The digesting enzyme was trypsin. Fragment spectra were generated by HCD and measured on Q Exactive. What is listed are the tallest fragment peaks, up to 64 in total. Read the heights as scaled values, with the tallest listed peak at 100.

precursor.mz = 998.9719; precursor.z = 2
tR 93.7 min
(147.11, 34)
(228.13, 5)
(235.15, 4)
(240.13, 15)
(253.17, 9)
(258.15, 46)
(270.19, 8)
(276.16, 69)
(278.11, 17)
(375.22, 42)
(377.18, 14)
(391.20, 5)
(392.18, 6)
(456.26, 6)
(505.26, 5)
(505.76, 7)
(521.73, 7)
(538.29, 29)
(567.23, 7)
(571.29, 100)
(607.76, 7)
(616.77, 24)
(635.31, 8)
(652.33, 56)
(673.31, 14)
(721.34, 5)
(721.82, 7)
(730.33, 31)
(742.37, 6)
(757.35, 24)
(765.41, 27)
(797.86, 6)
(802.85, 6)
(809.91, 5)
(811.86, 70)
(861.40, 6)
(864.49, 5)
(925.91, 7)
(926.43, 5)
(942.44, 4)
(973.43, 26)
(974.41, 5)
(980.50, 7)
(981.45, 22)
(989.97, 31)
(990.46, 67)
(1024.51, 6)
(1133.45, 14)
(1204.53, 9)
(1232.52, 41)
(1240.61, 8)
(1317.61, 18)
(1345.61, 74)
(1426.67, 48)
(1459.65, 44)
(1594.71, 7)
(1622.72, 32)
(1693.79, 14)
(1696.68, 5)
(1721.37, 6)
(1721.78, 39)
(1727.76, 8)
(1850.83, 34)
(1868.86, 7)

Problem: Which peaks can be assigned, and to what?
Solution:
y1 147.11
y2 276.16
y3 375.22
y4 538.29
y5 652.33
y6 765.41
y7 864.49
y8 1024.51
y12 1426.67
y15 1727.76
y16^2+ 942.44
b2 270.19
b4 456.26
b5 571.29
b7 757.35
b9 973.43
b10 1133.45
b10^2+ 567.23
b11 1232.52
b11^2+ 616.77
b12 1345.61
b12^2+ 673.31
b13 1459.65
b13^2+ 730.33
b14 1622.72
b14^2+ 811.86
b15 1721.78
b15^2+ 861.40
b16 1850.83
b16^2+ 925.91
y2-18 258.15
y5-17 635.31
b2-17 253.17
b11-18^2+ 607.76
b13-17^2+ 721.82
b14-18^2+ 802.85
a11 1204.53
a12 1317.61
a15 1693.79
precursor-18^2+ 989.97
precursor-17^2+ 990.46
internal IN 228.13
internal NY 278.11
internal NYV 377.18
internal INY 391.20
internal YVE 392.18

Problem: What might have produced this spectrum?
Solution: LRGEDGESEC[Carbamidomethyl]VINYVEK (prob. 99%)

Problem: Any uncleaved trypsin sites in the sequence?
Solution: 1 altogether: after R2.

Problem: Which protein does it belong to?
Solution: Cytosolic 10-formyltetrahydrofolate dehydrogenase (Aldh1l1, Q8R0Y6), residues 395 to 411.

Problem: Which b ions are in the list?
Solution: b2, b4, b5, b7, b9, b10, b11, b12, b13, b14, b15 and b16.

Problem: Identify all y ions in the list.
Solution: y1, y2, y3, y4, y5, y6, y7, y8, y12, y15 and y16.